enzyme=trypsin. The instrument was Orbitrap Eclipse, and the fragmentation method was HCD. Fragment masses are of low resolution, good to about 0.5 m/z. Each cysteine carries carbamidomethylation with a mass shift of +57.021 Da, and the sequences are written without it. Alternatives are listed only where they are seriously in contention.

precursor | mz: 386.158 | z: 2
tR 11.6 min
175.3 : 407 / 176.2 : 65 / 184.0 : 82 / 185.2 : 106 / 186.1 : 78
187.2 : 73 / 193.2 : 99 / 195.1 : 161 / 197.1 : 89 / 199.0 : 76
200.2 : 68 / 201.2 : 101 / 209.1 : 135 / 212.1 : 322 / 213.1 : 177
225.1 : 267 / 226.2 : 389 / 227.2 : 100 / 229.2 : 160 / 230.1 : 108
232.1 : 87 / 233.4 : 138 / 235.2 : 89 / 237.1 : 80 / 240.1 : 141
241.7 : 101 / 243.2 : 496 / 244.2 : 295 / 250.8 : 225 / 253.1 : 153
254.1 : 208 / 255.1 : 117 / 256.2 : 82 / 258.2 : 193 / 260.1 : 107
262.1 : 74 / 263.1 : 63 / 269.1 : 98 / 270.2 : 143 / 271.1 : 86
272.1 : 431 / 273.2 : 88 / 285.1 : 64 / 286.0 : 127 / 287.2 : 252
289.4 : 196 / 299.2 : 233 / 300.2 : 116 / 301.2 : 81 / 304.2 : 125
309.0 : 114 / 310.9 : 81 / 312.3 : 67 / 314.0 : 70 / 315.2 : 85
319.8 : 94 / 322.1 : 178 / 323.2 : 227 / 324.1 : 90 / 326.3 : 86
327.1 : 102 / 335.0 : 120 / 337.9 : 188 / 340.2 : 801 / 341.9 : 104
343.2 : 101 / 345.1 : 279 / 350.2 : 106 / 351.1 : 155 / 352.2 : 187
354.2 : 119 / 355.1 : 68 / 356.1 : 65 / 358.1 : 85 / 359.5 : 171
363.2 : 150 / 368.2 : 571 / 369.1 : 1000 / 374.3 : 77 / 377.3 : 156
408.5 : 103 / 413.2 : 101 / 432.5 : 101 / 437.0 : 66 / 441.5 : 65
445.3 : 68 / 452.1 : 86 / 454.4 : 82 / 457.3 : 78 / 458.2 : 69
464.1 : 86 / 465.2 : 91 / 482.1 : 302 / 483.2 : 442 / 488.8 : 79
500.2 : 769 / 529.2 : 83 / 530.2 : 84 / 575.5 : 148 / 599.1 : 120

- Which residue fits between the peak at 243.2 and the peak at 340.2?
  Gap: 97.0 | Match: proline (P) | Residue mass: 97.1

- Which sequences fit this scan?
  DGVCPSH (0.90)

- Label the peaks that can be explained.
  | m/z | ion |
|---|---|
| 243.2 | y2 |
| 340.2 | y3 |
| 500.2 | y4 |
| 272.1 | b3 |
| 529.2 | b5 |
| 254.1 | b3-H2O |
| 377.3 | precursor-H2O(2+) |

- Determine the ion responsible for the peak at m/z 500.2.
  m/z 500.2 is y4: the last 4 residues (CPSH), charge 1+.

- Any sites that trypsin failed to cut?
  It has none.

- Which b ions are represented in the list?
  b3 and b5.